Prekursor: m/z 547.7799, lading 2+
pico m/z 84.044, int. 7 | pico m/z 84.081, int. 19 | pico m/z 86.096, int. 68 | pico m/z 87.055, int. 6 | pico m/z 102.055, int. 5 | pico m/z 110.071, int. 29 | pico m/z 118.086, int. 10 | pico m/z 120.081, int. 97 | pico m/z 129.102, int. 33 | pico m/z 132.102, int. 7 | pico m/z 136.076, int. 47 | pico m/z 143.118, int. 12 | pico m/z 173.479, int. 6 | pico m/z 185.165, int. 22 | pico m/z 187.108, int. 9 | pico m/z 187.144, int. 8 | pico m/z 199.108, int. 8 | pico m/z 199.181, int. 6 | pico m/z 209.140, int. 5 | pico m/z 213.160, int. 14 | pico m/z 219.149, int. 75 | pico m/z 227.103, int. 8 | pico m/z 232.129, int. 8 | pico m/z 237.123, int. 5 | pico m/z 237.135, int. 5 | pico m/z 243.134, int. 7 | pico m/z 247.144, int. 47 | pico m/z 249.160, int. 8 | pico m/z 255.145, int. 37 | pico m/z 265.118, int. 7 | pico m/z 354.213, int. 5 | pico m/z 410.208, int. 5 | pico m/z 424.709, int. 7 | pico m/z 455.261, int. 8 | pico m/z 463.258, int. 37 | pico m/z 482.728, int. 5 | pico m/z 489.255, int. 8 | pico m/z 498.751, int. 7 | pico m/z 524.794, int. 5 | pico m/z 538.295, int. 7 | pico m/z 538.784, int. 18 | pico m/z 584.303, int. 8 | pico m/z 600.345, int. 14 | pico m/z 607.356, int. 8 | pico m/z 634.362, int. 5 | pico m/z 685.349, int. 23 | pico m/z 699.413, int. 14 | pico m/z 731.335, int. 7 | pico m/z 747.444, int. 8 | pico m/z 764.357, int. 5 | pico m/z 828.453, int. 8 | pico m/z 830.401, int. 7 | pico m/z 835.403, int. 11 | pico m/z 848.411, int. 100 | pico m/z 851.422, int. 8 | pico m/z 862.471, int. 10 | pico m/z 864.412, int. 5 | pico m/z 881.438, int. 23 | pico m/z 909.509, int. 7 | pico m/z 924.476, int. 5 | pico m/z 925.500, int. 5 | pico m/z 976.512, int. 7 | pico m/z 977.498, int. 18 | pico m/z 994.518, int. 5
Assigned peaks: 118.086 [y1], 255.145 [y2], 354.213 [y3], 455.261 [y4], 584.303 [y5], 685.349 [y6], 848.411 [y7], 424.709 [y7++], 247.144 [b2], 410.208 [b3], 237.135 [y2-H2O], 830.401 [y7-H2O], 219.149 [a2], 237.123 [internal-YT-CO], 265.118 [internal-YT], 84.044 [immonium E-H2O], 102.055 [immonium E], 110.071 [immonium H], 120.081 [immonium F], 136.076 [immonium Y]
Shortlist:
1. FVYTETVHV (99%)
Modifications: none; Elemental formula: C52H75N11O15; Error: +0.8 ppm; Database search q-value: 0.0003; Source protein: Kelch-like protein 12 (KLHL12, Q53G59); Protein's organism: Homo sapiens; Neutral mass: 1093.545 Da

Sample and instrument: Source organism: Homo sapiens. Recorded for this sample: run type: fraction series; strain: SK-N-MC expressing HLA-A*02:01; material: cells; health: Ewing sarcoma; treatment: interferon gamma; dose: 100 IU/mL; time: 24 h; extract: HLA class I peptides (bb7.2 immunoprecipitation); fraction: 9. The peptides went into the measurement without being digested by a protease. Instrument = Orbitrap Fusion; fragmentation = HCD.